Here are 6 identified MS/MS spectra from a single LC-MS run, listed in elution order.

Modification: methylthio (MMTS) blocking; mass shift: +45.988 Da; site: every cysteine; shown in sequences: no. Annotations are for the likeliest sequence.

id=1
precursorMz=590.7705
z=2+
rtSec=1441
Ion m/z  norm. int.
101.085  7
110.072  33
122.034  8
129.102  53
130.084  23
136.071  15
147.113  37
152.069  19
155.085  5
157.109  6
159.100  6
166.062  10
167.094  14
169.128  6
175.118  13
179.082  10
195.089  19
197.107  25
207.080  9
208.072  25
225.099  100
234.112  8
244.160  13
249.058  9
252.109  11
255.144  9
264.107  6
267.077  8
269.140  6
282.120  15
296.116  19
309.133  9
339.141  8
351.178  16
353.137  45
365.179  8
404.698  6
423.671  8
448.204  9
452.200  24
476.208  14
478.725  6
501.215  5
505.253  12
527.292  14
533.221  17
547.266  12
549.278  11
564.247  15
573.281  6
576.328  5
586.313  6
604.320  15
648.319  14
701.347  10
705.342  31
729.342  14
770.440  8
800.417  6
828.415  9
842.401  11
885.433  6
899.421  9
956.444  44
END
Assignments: [(225.099, "b2"), (129.102, "y1-18"), (956.444, "y10"), (147.113, "y1"), (110.072, "immonium H"), (705.342, "y7"), (197.107, "a2"), (452.200, "y4"), (195.089, "int. HG"), (533.221, "b6"), (282.120, "b3"), (648.319, "y6"), (167.094, "int. HG-28"), (729.342, "b8"), (842.401, "y8"), (252.109, "int. HGG"), (701.347, "a8"), (828.415, "b9"), (309.133, "int. GGHG"), (899.421, "y9"), (365.179, "b8(2+)"), (339.141, "b4"), (478.725, "y10(2+)"), (264.107, "b3-18"), (885.433, "b10"), (800.417, "a9")]
Interpretation: SHGGHGPVVGCK 99%
Matched intensity: 55% | Taxon: Solanum tuberosum

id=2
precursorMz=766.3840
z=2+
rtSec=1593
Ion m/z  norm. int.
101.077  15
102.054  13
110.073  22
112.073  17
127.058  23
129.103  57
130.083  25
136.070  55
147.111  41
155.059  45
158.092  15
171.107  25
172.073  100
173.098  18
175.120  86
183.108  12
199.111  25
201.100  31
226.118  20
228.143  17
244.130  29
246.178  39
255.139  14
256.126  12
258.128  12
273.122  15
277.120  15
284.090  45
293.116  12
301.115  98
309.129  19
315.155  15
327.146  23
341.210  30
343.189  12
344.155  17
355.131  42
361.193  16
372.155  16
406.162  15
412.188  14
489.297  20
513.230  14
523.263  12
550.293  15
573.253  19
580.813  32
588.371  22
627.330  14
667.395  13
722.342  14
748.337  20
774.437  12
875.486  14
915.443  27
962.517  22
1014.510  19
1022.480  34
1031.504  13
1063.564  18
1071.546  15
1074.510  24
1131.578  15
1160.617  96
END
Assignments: [(172.073, "b2"), (301.115, "b3"), (1160.617, "y11"), (129.103, "y1-18"), (284.090, "b3-17"), (147.111, "y1"), (246.178, "y2"), (580.813, "y11(2+)"), (588.371, "y5"), (962.517, "y9"), (573.253, "int. PTSTAD"), (1063.564, "y10"), (344.155, "a4"), (372.155, "b4"), (273.122, "a3"), (875.486, "y8"), (102.054, "immonium E"), (774.437, "y7")]
Interpretation: GNEAPTSTADVKDVK 99%
Matched intensity: 40% | Taxon: Solanum tuberosum

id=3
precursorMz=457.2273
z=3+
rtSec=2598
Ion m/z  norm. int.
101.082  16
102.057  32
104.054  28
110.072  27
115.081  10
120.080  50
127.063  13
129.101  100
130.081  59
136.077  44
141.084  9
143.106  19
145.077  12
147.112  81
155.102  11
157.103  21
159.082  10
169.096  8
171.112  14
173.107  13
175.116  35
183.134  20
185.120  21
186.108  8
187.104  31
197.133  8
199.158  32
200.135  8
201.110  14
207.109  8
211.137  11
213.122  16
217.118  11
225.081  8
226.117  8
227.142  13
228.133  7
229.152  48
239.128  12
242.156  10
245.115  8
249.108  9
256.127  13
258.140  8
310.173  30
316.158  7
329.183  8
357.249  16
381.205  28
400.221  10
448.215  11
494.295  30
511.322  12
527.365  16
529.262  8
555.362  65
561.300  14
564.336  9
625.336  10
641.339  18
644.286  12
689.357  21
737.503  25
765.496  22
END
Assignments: [(129.101, "y1-18"), (147.112, "y1"), (136.077, "immonium Y"), (310.173, "y2"), (494.295, "y4"), (104.054, "immonium M"), (256.127, "b5-18(2+)"), (644.286, "b6"), (400.221, "b4"), (625.336, "y5"), (258.140, "b2"), (529.262, "b5"), (329.183, "b3")]
Interpretation: KEAAEDTMLAYK 99%
Matched intensity: 29%

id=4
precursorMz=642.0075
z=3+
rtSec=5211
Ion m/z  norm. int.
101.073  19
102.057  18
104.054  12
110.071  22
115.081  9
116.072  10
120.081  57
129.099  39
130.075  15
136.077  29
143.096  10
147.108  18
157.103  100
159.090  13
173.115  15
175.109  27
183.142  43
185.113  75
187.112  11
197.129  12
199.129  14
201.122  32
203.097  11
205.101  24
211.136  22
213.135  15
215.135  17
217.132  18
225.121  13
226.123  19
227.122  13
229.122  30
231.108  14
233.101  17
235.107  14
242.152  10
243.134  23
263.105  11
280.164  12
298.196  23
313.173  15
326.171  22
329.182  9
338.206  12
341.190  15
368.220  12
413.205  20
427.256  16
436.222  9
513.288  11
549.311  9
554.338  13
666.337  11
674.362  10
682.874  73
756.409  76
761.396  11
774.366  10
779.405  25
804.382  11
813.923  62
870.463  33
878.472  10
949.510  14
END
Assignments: [(756.409, "y12(2+)"), (682.874, "y11(2+)"), (813.923, "y13(2+)"), (120.081, "immonium F"), (870.463, "y14(2+)"), (326.171, "int. PLD"), (413.205, "b4"), (102.057, "immonium E"), (554.338, "y5"), (159.090, "immonium W"), (280.164, "b3-18"), (513.288, "y8(2+)"), (674.362, "y11-17(2+)")]
Interpretation: SPLDFPIEWERPKPGR 90%
Matched intensity: 30%

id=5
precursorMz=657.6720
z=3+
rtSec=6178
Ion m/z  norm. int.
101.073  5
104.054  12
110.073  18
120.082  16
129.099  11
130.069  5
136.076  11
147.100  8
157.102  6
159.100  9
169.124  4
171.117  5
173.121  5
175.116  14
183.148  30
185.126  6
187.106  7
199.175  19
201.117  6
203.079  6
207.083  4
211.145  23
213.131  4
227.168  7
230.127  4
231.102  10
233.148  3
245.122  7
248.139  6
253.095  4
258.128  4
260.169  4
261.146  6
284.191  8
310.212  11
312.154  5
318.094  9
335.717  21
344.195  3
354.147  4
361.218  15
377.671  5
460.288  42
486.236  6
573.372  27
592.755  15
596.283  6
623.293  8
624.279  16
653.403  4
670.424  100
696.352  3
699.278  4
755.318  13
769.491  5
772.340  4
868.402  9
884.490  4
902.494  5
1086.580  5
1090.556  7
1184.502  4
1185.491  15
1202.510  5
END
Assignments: [(670.424, "y6"), (460.288, "y4"), (183.148, "int. PL-28"), (573.372, "y5"), (211.145, "int. PL"), (335.717, "y6(2+)"), (110.073, "immonium H"), (120.082, "immonium F"), (624.279, "b5-17"), (361.218, "y3"), (592.755, "b10-18(2+)"), (1185.491, "b10-17"), (175.116, "y1"), (755.318, "b6-17"), (104.054, "immonium M"), (310.212, "int. VPL"), (318.094, "int. SDD"), (868.402, "b7-17"), (623.293, "b5-18"), (187.106, "int. VS"), (245.122, "y2-17"), (248.139, "a2"), (486.236, "b4-18"), (1086.580, "y10"), (769.491, "y7"), (1202.510, "b10"), (312.154, "b5-18(2+)"), (377.671, "b6-18(2+)"), (258.128, "b2-18"), (772.340, "b6"), (1184.502, "b10-18"), (653.403, "y6-17"), (344.195, "y3-17")]
Interpretation: QFIDHMLSDDVPLVVSR 99%
Matched intensity: 71%

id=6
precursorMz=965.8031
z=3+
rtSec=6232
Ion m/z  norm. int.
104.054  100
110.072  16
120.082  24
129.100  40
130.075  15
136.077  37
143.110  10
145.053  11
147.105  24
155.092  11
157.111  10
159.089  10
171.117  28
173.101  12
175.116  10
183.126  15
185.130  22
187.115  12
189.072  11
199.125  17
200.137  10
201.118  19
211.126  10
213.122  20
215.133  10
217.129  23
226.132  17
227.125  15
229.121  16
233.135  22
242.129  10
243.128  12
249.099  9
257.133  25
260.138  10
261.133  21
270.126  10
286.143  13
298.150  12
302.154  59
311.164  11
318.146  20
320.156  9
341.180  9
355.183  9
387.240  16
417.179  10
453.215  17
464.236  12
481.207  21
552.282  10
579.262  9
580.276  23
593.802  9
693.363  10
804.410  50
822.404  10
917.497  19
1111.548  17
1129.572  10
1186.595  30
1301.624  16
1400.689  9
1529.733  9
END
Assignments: [(104.054, "immonium M"), (302.154, "b3"), (804.410, "y7"), (136.077, "immonium Y"), (1186.595, "y11"), (580.276, "int. PYGYV"), (481.207, "int. PYGY"), (318.146, "int. PYG"), (917.497, "y8"), (1111.548, "y20(2+)"), (1301.624, "y12"), (286.143, "int. IDG"), (464.236, "y4"), (693.363, "int. PYGYVI"), (417.179, "int. GMID"), (1129.572, "y10"), (1400.689, "y13"), (593.802, "y11(2+)"), (579.262, "y5"), (1529.733, "y14"), (341.180, "int. PKD")]
Interpretation: LGMIDGSPYGYVIEVDGPDLPKDESTK 90%
Matched intensity: 43%

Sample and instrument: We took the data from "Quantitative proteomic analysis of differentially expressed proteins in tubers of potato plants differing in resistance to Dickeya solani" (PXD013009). Organism of origin: Solanum tuberosum. The sample: material: tuber tissue. Proteolysis was carried out with trypsin. The instrument in this experiment was Q Exactive.